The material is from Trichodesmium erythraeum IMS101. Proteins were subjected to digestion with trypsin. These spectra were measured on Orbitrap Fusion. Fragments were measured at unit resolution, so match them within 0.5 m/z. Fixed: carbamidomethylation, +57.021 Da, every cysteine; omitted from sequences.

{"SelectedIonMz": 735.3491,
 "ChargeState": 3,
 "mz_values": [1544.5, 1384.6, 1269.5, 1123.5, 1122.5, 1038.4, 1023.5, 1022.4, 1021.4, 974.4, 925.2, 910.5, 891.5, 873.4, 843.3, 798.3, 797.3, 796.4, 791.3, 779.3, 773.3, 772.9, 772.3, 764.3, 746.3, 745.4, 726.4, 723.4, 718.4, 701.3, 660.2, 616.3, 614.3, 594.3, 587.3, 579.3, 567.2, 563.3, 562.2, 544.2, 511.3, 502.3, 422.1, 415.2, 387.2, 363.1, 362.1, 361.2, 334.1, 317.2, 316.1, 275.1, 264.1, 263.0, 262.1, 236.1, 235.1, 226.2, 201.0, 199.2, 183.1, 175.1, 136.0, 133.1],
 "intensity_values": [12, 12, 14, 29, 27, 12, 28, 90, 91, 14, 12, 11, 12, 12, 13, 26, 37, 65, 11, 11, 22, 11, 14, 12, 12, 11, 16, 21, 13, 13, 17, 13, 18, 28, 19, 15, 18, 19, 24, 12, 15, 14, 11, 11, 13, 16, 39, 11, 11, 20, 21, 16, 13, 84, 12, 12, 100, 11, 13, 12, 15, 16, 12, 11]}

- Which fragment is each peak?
  - y1, 175.1
- y6, 796.4
- y8, 1021.4
- y8++, 511.3
- y9, 1122.5
- y10, 1269.5
- y12++, 772.3
- b2, 263.0
- b3, 362.1
- y6-NH3, 779.3
- a2, 235.1
- a3, 334.1
- b5-H2O or y4-H2O, 544.2
- imm. Y, 136.0
- y6 iso1, 797.3

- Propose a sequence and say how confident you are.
  DFVVTVCNFTPQPHSHYR
Chance of being right: 0.99

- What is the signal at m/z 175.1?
  Assignment for m/z 175.1: y1, i.e. the last residue (R), charge 1+.